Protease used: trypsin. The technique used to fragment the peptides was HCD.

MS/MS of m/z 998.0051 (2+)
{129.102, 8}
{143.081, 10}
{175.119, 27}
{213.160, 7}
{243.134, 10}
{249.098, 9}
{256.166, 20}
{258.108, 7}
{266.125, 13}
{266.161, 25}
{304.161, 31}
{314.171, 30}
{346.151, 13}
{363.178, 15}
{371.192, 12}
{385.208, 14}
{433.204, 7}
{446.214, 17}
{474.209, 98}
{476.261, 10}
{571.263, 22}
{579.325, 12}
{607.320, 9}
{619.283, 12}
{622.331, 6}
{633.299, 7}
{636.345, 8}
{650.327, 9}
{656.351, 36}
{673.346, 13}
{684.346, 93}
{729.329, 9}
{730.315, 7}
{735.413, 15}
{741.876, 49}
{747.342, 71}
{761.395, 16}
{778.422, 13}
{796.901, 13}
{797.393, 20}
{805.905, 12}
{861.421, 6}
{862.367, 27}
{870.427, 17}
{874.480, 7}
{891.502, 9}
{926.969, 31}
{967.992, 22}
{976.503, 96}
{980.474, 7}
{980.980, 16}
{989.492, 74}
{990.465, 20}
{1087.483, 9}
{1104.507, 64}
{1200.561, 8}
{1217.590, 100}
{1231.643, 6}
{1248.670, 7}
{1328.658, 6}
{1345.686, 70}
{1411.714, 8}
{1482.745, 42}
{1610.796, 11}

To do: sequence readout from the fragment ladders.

Precursor: m/z 998.0051; charge: 2+; neutral mass: 1993.996 Da.

y series | from C-terminus | start H2O + H+ (19.018):
y1 175.119: +156.101 = R
y2 304.161: +129.042 = E
y3 433.204: +129.043 = E
y4 619.283: +186.079 = W
y5 747.342: +128.059 = Q
y6 862.367: +115.025 = D
y7 990.465: +128.098 = K
y8 1104.507: +114.042 = N
y9 1217.590: +113.083 = L/I
y10 1345.686: +128.096 = K
y11 1482.745: +137.059 = H
y12 1610.796: +128.051 = Q
The gap from the last y ion to the whole peptide (MH+) is 384.21, which corresponds to a gap of unknown composition

b series (read from the N-terminus; start 1.007, a proton):
b? 143.081: +142.074 = tentatively A + A
b? 256.166: +113.085 = L/I
b? 385.208: +129.042 = E
b? 650.327: +265.119 = possibly H + Q (order not shown)
b? 778.422: +128.095 = K
b? 891.502: +113.080 = L/I
b? 1248.670: +357.168 = a gap of unknown composition

Partial sequence: [gap 142.074]LEQHKLNKDQWEER. Any L could be I.

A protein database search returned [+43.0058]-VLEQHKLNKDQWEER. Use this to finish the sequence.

- [+43.0058]-V: calculated 142.074, observed 142.074
Total: 1993.997 Da calculated, 1993.996 Da from the precursor.

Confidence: 99%
Explained peaks: 143.08 [b1], 175.12 [y1], 243.13 [int LE], 256.17 [b2], 258.11 [int EQ], 266.13 [int QH], 266.16 [int HK], 304.16 [y2], 371.19 [int LEQ], 385.21 [b3], 433.20 [y3], 619.28 [y4], 622.33 [a5], 633.30 [b5-17], 650.33 [b5], 673.35 [y10^2+], 729.33 [y5-18], 730.32 [y5-17], 741.88 [y11^2+], 747.34 [y5], 761.40 [b6-17], 778.42 [b6], 796.90 [y12-18^2+], 797.39 [y12-17^2+], 805.91 [y12^2+], 861.42 [y13-18^2+], 862.37 [y6], 870.43 [y13^2+], 874.48 [b7-17], 891.50 [b7], 926.97 [y14^2+], 989.49 [precursor-17^2+], 990.47 [y7], 1087.48 [y8-17], 1104.51 [y8], 1200.56 [y9-17], 1217.59 [y9], 1231.64 [b10-17], 1248.67 [b10], 1328.66 [y10-17], 1345.69 [y10], 1482.75 [y11], 1610.80 [y12]